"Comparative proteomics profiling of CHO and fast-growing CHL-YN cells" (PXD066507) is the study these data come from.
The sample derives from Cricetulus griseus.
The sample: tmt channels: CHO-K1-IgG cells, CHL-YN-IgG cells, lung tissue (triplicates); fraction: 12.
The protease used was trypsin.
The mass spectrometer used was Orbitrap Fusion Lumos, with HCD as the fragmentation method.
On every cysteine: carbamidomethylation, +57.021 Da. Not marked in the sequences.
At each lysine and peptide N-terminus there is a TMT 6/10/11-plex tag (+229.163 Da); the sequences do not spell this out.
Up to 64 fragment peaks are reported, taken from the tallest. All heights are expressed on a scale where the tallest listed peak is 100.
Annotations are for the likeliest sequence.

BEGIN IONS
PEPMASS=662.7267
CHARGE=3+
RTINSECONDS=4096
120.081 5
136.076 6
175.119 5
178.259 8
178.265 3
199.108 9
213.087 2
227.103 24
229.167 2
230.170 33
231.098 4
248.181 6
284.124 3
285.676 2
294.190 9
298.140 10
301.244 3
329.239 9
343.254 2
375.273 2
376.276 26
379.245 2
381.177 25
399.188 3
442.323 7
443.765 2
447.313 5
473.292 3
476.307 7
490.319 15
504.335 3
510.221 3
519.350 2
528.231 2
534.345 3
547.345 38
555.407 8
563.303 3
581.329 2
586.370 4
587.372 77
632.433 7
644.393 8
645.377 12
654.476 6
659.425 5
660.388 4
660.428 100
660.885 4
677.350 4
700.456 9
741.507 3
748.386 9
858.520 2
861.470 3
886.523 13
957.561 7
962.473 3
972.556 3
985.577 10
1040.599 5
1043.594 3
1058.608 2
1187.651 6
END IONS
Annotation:
  660.43 b4
  587.37 y3
  547.35 b3
  230.17 cleaved tag
  376.28 y1
  227.10 internal PE
  490.32 y2
  886.52 b6
  298.14 internal PEA
  199.11 internal PE-28
  700.46 y4
  329.24 b1
  294.19 y3^2+
  476.31 b2
  632.43 a4
  957.56 b7
  1187.65 b9
  120.08 imm(F)
  1040.60 b8-18
  231.10 internal TE
  301.24 a1
  473.29 y2-17
  399.19 internal PEAT
  519.35 a3
  1058.61 b8
  213.09 internal TE-18
  528.23 internal PEATE
  285.68 y3-17^2+
Proposed sequence: VFAIPEATEVIPNK
Assignment confidence: 99%
Mods: only the fixed ones
Elemental formula: C87[13C]8H154N18[15N]2O25
Precursor error: -1.0 ppm
Bond coverage: 12 of 13
Probably co-isolated: VLIVSEDPELPYMRPPLSK (4+), giving b2 442.32, b3 555.41, b4 654.48, b5 741.51, b7 985.58